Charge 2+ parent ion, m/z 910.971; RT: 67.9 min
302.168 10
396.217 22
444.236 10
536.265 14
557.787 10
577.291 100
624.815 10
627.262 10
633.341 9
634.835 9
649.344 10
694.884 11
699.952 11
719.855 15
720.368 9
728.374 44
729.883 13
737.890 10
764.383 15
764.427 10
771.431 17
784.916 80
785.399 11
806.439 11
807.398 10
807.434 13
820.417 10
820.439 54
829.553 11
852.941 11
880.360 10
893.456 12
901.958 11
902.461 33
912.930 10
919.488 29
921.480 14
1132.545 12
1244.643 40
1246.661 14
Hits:
1. TSLSFLNRPDLPNLAY 99%
Monoisotopic mass: 1819.9468 Da | Matched intensity: 62% | Bond coverage: 8 of 15 | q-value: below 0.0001 | Specificity: one end was not made by the enzyme | Residues the ladder does not order: T1-L3, S4-F5, N7-R8, P9-L11, P12-N13
Ions assigned: 577.291 [y5+] | 902.461 [y8+] | 302.168 [b3+] | 536.265 [b5+] | 649.344 [b6+] | 919.488 [b8+] | 1244.643 [b11+] | 728.374 [b13++] | 784.916 [b14++] | 820.439 [b15++] | 634.835 [y11-NH3++] | 719.855 [b13-NH3++] | 901.958 [precursor-H2O++] | 396.217 [int(PNLA)]

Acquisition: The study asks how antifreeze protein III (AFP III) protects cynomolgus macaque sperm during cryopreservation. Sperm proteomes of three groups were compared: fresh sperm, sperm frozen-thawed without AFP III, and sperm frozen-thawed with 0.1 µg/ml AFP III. Sample details: organism: Macaca fascicularis; material: sperm. Proteins were subjected to digestion with trypsin. Mass spectrometer used: timsTOF Pro.